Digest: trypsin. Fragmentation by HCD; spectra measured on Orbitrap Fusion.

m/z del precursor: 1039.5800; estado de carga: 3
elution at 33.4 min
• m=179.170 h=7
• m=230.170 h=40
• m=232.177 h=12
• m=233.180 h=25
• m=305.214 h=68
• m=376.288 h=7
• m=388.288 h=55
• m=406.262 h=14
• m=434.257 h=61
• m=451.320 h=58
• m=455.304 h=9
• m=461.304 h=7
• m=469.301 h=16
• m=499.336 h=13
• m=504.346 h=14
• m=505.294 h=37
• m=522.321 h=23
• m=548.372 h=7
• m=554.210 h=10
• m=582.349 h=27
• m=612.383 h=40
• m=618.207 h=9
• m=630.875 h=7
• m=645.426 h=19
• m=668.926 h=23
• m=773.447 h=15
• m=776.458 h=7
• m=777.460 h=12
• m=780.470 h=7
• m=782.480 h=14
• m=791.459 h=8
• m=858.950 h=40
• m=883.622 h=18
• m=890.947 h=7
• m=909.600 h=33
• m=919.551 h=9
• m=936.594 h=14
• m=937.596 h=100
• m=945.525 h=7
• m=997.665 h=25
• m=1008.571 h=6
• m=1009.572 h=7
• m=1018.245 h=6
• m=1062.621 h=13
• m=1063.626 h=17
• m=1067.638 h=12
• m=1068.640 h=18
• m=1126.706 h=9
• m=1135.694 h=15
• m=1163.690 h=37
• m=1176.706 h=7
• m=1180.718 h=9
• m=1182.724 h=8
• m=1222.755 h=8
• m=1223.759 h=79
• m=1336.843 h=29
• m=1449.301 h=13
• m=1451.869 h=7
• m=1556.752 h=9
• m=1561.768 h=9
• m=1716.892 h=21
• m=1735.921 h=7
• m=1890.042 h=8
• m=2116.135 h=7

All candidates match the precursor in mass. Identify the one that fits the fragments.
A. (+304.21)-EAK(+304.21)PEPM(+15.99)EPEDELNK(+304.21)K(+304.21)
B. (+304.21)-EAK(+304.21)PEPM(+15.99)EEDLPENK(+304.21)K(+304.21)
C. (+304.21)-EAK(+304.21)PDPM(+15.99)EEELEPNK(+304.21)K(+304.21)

The answer is B. How many b and y ions does each candidate match? 11 for A, 18 for B and 13 for C.

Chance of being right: 99%
Fragment ions:
  305.214 tag ion
  406.262 a1+
  434.257 b1+
  451.320 y1+
  469.301 b3++
  499.336 y3++
  504.346 internal AK(+304.21)
  505.294 b2+
  582.349 b5++
  612.383 y5++
  618.207 internal PM(+15.99)EED
  630.875 b6++
  668.926 y6++
  773.447 internal PENK(+304.21)
  883.622 y2+
  890.947 b10++
  909.600 a3+
  937.596 b3+
  997.665 y3+
  1018.245 precursor-CH4SO+++
  1126.706 y4+
  1135.694 a5+
  1163.690 b5+
  1223.759 y5+
  1336.843 y6+
  1451.869 y7+
  1716.892 b10-CH4SO+
  1890.042 y11-CH4SO+
  2116.135 y13-CH4SO+